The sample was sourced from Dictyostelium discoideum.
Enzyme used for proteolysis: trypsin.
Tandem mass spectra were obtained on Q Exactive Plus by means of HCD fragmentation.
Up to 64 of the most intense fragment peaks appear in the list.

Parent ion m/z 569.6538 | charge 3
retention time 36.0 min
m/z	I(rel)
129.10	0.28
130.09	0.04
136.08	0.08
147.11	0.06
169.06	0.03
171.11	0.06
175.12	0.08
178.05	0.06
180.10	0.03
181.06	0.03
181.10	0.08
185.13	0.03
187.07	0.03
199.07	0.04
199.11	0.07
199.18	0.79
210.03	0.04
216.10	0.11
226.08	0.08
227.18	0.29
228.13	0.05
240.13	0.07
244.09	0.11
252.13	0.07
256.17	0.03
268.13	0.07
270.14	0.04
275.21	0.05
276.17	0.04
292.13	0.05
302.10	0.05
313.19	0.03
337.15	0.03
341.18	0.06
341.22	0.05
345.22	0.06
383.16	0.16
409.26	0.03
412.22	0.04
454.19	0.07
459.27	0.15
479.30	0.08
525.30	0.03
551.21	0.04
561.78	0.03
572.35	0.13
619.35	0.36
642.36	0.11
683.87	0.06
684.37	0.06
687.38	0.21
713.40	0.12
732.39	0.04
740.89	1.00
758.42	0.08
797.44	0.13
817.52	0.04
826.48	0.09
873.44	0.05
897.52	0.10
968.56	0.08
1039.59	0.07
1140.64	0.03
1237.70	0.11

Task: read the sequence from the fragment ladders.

Precursor m/z 569.6538 at 3+ works out to 1705.940 Da neutral mass.

y ladder, read from the C-terminal end, beginning with water plus a proton (19.018):
y1 147.11: +128.09 = K
y2 275.21: +128.10 = K
y4 479.30: +204.09 = perhaps F + G (order unknown)
y5 642.36: +163.06 = Y
y6 713.40: +71.04 = A
y7 826.48: +113.08 = L/I
y8 897.52: +71.04 = A
y9 968.56: +71.04 = A
y10 1039.59: +71.03 = A
y11 1140.64: +101.05 = T
y12 1237.70: +97.06 = P
The last y ion falls 469.25 short of MH+, which corresponds to residues left unassigned

Starting from a proton (1.007), the b series reads from the N-terminus:
b2 227.18: +226.17 = tentatively L/I + L/I
b3 341.22: +114.04 = N

Across the two ladders, b 341.22 to the complement of y 1237.70: 129.03 = E

From these steps alone: <226.17>NEPTAAALAY<204.09>KK. L stands for leucine or isoleucine, which have the same mass.

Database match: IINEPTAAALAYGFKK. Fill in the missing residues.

226.17 = II (calculated 226.168)
204.09 = GF (calculated 204.090)
Whole peptide: calculated 1705.940 Da, measured 1705.940.

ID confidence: 99%
Ion assignments: 740.89 -> y14 2+, 199.18 -> a2, 619.35 -> y12 2+, 227.18 -> b2, 129.10 -> y1-H2O, 797.44 -> y15 2+, 713.40 -> y6, 1237.70 -> y12, 216.10 -> internal-NE-CO, 642.36 -> y5, 244.09 -> internal-NE, 897.52 -> y8, 826.48 -> y7, 136.08 -> immonium Y, 968.56 -> y9, 479.30 -> y4, 226.08 -> internal-NE-H2O, 181.10 -> internal-PT-H2O, 252.13 -> internal-PTA-H2O, 1039.59 -> y10, 199.11 -> internal-PT, 147.11 -> y1, 684.37 -> y13 2+ M+1, 683.87 -> y13 2+, 171.11 -> internal-PT-CO, 341.18 -> internal-PTAA, 275.21 -> y2, 228.13 -> internal-IN, 341.22 -> b3, 292.13 -> internal-AYG, 276.17 -> internal-FK, 130.09 -> y1-NH3, 732.39 -> y14-NH3 2+, 270.14 -> internal-PTA, 412.22 -> internal-PTAAA, 1140.64 -> y11, 525.30 -> internal-PTAAAL, 256.17 -> internal-AAL, 185.13 -> internal-AL